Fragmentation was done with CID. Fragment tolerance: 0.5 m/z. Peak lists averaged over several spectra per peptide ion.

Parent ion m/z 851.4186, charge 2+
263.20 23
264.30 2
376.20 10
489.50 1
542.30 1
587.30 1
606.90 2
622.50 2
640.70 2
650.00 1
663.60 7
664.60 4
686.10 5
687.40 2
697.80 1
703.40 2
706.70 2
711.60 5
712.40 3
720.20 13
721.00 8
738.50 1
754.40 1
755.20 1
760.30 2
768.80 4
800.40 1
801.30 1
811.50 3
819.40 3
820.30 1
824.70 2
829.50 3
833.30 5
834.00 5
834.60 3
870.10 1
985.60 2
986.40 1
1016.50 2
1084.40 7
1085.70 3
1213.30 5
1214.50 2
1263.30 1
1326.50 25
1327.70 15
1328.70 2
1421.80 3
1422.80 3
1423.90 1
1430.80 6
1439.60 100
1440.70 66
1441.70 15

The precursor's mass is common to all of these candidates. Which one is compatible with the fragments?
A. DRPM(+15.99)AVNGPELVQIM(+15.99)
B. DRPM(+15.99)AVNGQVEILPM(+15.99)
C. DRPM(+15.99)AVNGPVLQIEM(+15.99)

Answer: B, DRPM(+15.99)AVNGQVEILPM(+15.99). The b and y ion matches total 9 for A, 18 for B and 6 for C.

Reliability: 99%
Fragment annotation: y(2) 263.20, y(3) 376.20, b(6) 686.10, b(13)^2 720.20, b(14)^2 768.80, b(10) 1084.40, b(11) 1213.30, b(11) iso1 1214.50, b(12) 1326.50, b(12) iso1 1327.70, b(13)-H2O 1421.80, y(13) 1430.80, b(13) 1439.60, b(13) iso1 1440.70